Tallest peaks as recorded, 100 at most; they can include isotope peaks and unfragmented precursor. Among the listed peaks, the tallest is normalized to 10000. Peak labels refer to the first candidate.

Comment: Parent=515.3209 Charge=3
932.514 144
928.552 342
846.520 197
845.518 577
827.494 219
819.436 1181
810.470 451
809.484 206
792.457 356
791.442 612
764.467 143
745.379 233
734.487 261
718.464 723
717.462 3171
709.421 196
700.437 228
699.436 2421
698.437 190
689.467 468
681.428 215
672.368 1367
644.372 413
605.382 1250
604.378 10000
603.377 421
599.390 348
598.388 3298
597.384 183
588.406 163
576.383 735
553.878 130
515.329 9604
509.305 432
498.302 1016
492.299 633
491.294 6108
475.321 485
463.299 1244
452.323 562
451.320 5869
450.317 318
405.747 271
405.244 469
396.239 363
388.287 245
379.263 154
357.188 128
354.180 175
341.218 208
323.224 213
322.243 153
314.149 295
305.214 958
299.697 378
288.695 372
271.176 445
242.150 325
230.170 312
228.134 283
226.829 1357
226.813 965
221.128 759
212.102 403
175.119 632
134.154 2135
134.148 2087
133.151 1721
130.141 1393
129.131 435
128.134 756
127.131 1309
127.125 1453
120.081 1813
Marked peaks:
120.081  immonium F
127.125  reporter ion
127.131  reporter ion
128.134  reporter ion
129.131  reporter ion
130.141  reporter ion
133.151  reporter ion
134.148  reporter ion
134.154  reporter ion
242.150  int. LQ
299.697  y2²⁺
305.214  intact tag
341.218  y3-H2O²⁺
405.244  y4-H2O²⁺
405.747  y4-H2O²⁺ M+1
451.320  y1
452.323  y1 M+1
463.299  a1
491.294  b1
492.299  b1 M+1
576.383  a2
598.388  y2
599.390  y2 M+1
604.378  b2
605.382  b2 M+1
681.428  y3-H2O
689.467  a3
699.436  y3
700.437  y3 M+1
717.462  b3
718.464  b3 M+1
809.484  y4-H2O
810.470  y4-NH3
827.494  y4
845.518  b4
846.520  b4 M+1
928.552  b5-H2O
Interpretation: (tmtpro)-WLLQTFK(tmtpro), 99%
Mods: a TMTpro tag on the N-terminus and a TMTpro tag on K7
Molecular formula: C63[13C]14H120N12[15N]4O16
Precursor mass error: -0.7 ppm
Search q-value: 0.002
Observed mass: 1542.941 Da

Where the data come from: The digesting enzyme was trypsin. Instrument of acquisition: Orbitrap Fusion Lumos.